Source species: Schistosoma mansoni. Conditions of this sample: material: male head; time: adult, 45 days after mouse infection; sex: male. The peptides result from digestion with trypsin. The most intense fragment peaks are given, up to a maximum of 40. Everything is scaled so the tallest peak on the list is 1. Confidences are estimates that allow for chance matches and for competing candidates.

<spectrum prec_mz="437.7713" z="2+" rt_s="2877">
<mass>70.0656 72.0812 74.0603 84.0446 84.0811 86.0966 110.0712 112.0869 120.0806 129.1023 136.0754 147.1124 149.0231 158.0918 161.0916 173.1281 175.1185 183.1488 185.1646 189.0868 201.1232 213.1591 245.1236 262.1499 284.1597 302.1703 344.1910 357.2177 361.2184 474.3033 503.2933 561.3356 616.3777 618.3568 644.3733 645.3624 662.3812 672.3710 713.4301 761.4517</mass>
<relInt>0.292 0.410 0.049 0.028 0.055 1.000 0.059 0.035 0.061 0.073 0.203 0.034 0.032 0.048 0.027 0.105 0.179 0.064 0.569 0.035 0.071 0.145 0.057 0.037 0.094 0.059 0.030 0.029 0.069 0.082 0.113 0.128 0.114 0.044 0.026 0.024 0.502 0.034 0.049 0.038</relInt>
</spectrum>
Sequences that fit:
1. LVTSLVSR (confident)
Elemental formula: C38H71N11O12
Monoisotopic mass: 873.5284 Da
Mass error: -0.4 ppm
Explained intensity: 74%
Cleavages seen: 7 of 7
Stretches of unproven order: none
Fragment assignments:
  72.0812 imm. V
  74.0603 imm. T
  86.0966 imm. L/I
  112.0869 imm. R-NH3
  158.0918 y1-NH3
  161.0916 internal TS-CO
  173.1281 internal VT-CO
  175.1185 y1
  185.1646 a2
  189.0868 internal TS
  201.1232 internal VT
  213.1591 b2
  245.1236 y2-NH3
  262.1499 y2
  284.1597 internal TSL-H2O
  302.1703 internal TSL
  344.1910 y3-NH3
  361.2184 y3
  474.3033 y4
  561.3356 y5
  644.3733 y6-H2O
  662.3812 y6
  761.4517 y7